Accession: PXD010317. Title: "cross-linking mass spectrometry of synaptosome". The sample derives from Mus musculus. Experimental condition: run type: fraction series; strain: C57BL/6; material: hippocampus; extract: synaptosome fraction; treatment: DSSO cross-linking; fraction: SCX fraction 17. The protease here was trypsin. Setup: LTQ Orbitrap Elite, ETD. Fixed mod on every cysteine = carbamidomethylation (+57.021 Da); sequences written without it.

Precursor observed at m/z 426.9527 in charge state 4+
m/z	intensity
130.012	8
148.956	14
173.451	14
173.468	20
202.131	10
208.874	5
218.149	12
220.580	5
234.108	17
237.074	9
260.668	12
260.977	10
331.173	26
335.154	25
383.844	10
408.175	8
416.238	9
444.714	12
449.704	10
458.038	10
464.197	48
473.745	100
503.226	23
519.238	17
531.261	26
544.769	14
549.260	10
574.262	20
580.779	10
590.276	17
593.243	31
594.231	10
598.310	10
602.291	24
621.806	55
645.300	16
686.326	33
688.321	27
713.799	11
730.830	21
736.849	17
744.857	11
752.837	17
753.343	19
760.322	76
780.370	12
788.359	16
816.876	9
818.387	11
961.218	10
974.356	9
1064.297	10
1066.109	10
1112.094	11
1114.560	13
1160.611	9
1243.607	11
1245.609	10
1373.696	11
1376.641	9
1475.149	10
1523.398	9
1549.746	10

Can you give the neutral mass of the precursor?
Neutral mass = 4 × (m/z − 1.00728) = 1703.782 Da.

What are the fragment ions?
z2 at 202.131, y2 at 218.149, c2 at 234.108, z3 at 331.173, c3 at 335.154, z9^2 at 444.714, c4 at 464.197, c8^2 at 473.745, z5 at 503.226, y5 at 519.238, c9^2 at 531.261, z6 at 574.262, y6 at 590.276, c5 at 593.243, c11^2 at 602.291, z12^2 at 621.806, z7 at 645.300, z13^2 at 686.326, c13^2 at 688.321, z14^2 at 736.849, c14^2 at 752.837, c14^2 M+1 at 753.343, z8 at 760.322, z15^2 at 780.370, c15^2 at 788.359, c7 at 818.387, z12+H at 1243.607

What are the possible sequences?
1. ESTEEKPKDAADGEAK: 99%

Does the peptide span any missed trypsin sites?
1, namely after K8.